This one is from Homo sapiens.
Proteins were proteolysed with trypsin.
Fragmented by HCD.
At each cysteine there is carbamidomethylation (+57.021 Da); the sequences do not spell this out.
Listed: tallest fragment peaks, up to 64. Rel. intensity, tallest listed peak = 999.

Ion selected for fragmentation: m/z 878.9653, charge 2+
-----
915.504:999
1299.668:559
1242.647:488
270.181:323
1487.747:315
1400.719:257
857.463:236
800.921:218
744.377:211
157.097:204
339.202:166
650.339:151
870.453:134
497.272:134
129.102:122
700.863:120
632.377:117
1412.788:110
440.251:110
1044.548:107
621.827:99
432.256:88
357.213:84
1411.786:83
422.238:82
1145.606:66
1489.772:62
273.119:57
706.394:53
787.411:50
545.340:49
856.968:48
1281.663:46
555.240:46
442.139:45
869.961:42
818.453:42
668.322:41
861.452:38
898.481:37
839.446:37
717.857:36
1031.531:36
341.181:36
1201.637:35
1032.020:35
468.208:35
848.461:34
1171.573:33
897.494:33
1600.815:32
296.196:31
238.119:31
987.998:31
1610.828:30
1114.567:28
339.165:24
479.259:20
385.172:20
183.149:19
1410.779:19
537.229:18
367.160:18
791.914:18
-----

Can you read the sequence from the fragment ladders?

A neutral mass of 1755.916 Da follows from the precursor at m/z 878.9653 with charge 2+.

Reading from the C-terminal end, the y series starts at water plus a proton (19.018):
y(n) 432.256: +413.238 = an unassigned stretch
y(n) 545.340: +113.084 = L/I
y(n) 632.377: +87.037 = S
y(n) 818.453: +186.076 = W
y(n) 915.504: +97.051 = P
y(n) 1044.548: +129.044 = E
y(n) 1242.647: +198.099 = maybe P + T; order not shown
y(n) 1299.668: +57.021 = G
y(n) 1400.719: +101.051 = T
y(n) 1487.747: +87.028 = S
MH+ exceeds the last y ion by 269.18, corresponding to maybe L/I + R; order not shown

b-ion series, N-terminus onward, starting at 1.007 (a proton):
b(n) 157.097: +156.090 = maybe R, or G + V; order not shown
b(n) 270.181: +113.084 = L/I
b(n) 357.213: +87.032 = S
b(n) 1610.828: +1253.615 = an unassigned stretch
Gap from the last b ion to MH+ - H2O: 128.08 = K

The complement of y 432.256 lies 285.15 from b 1610.828: maybe E + R, or V + W; order not shown

Sequence with mass gaps: [156.090]LSTG[198.099]EPWSL[285.15]K. Mass does not tell L from I, so L stands for either.

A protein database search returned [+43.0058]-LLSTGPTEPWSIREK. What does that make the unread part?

[+43.0058]-L accounts for the 156.090 gap (calc. 156.090).
PT accounts for the 198.099 gap (calc. 198.100).
RE accounts for the 285.15 gap (calc. 285.144).
Its calculated mass is 1755.916 Da, and the precursor gives 1755.916.

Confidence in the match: near certain, 99%
Annotation:
432.26 → y3 +REK
545.34 → y4 +I
632.38 → y5 +S
818.45 → y6 +W
915.50 → y7 +P
1044.55 → y8 +E
1242.65 → y10 +PT
621.83 → y10++
1299.67 → y11 +G
650.34 → y11++
1400.72 → y12 +T
700.86 → y12++
1487.75 → y13 +S
744.38 → y13++
800.92 → y14++ +L
157.10 → b1 +[+43.0058]-L
270.18 → b2 +L
357.21 → b3 +S
1610.83 → b14
897.49 → y7-H2O
898.48 → y7-NH3
1281.66 → y11-H2O
791.91 → y14-H2O++
339.20 → b3-H2O
440.25 → b4-H2O
497.27 → b5-H2O
129.10 → a1
869.96 → p-H2O++
870.45 → p-NH3++
385.17 → int(GPTE)